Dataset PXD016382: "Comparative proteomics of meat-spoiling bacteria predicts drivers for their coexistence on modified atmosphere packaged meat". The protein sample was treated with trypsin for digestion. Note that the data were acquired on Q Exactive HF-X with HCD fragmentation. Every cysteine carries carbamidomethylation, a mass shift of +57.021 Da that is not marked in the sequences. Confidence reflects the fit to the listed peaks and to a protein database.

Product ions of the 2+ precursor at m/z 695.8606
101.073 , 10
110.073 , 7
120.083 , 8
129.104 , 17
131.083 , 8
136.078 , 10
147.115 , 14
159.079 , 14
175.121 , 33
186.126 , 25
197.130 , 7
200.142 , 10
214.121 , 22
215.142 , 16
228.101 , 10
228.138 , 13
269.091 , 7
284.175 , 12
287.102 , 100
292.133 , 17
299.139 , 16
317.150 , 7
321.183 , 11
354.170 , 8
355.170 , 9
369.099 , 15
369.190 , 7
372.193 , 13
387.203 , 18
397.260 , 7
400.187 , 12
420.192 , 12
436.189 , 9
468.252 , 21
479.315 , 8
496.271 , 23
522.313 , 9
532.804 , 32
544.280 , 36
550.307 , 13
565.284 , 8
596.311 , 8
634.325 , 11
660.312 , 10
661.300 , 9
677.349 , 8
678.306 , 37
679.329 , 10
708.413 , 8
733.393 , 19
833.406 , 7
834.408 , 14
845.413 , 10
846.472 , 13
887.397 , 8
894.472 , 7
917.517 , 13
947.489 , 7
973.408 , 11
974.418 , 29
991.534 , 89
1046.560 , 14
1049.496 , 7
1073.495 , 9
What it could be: {"AAAMEAIVSDKER": "99%"}
Modified residues: none
Formula: C57H99N17O21S
Monoisotopic mass: 1389.6922 Da
Precursor error: +10.4 ppm
Bond coverage: 8 of 12
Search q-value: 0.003
Protein: Glutamine--fructose-6-phosphate aminotransferase [isomerizing] (glmS, A0AAW9JYT9)
Protein's organism: Carnobacterium maltaromaticum
Neutral mass: 1389.707 Da
Order taken from the database: S9-K11
Explained peaks:
101.073 , 10 "?"
110.073 , 7 "?"
120.083 , 8 "?"
129.104 , 17 "?"
131.083 , 8 "?"
136.078 , 10 "?"
147.115 , 14 "?"
159.079 , 14 "?"
175.121 , 33 "y1"
186.126 , 25 "a3"
197.130 , 7 "?"
200.142 , 10 "?"
214.121 , 22 "b3"
215.142 , 16 "?"
228.101 , 10 "?"
228.138 , 13 "?"
269.091 , 7 "?"
284.175 , 12 "?"
287.102 , 100 "?"
292.133 , 17 "?"
299.139 , 16 "?"
317.150 , 7 "?"
321.183 , 11 "?"
354.170 , 8 "?"
355.170 , 9 "?"
369.099 , 15 "?"
369.190 , 7 "?"
372.193 , 13 "?"
387.203 , 18 "?"
397.260 , 7 "?"
400.187 , 12 "?"
420.192 , 12 "?"
436.189 , 9 "?"
468.252 , 21 "?"
479.315 , 8 "?"
496.271 , 23 "?"
522.313 , 9 "?"
532.804 , 32 "?"
544.280 , 36 "b11++"
550.307 , 13 "?"
565.284 , 8 "?"
596.311 , 8 "?"
634.325 , 11 "y5"
660.312 , 10 "?"
661.300 , 9 "?"
677.349 , 8 "?"
678.306 , 37 "?"
679.329 , 10 "?"
708.413 , 8 "?"
733.393 , 19 "y6"
833.406 , 7 "?"
834.408 , 14 "?"
845.413 , 10 "?"
846.472 , 13 "y7"
887.397 , 8 "?"
894.472 , 7 "?"
917.517 , 13 "y8"
947.489 , 7 "?"
973.408 , 11 "?"
974.418 , 29 "?"
991.534 , 89 "?"
1046.560 , 14 "y9"
1049.496 , 7 "?"
1073.495 , 9 "?"